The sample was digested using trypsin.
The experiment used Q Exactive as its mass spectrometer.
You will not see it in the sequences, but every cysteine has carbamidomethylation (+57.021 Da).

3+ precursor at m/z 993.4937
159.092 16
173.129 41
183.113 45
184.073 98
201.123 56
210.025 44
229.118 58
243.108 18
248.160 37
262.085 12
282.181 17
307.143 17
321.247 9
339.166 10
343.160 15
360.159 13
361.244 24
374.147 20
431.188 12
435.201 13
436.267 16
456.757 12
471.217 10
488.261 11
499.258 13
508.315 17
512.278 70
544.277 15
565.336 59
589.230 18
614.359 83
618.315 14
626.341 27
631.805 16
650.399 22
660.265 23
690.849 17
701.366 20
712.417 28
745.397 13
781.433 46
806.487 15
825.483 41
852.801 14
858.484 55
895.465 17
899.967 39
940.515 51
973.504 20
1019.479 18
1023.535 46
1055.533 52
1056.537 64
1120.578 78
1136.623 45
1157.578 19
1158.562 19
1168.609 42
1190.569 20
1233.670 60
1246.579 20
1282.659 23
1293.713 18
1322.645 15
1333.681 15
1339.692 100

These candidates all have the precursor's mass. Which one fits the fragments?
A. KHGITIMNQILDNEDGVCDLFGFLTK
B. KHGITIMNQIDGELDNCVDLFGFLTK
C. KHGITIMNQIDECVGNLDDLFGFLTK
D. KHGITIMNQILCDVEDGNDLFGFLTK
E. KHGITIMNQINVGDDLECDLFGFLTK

Answer: C

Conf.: high, 99%
Interpreted peaks: 1339.692: y_12+, 512.278: b_9++, 1056.537: y_9+ iso1, 565.336: y_5+, 1055.533: y_9+, 940.515: y_8+, 781.433: b_7+, 1023.535: b_9+, 1136.623: b_10+, 1168.609: y_10+, 825.483: y_7+, 248.160: y_2+, 712.417: y_6+, 626.341: b_11++, 361.244: y_3+, 1282.659: y_11+, 650.399: b_6+, 374.147: MNQ internal, 895.465: b_8+, 508.315: y_4+, 690.849: b_12++, 436.267: b_4+, 343.160: NLD internal, 1322.645: y_12-NH3+, 471.217: NQID internal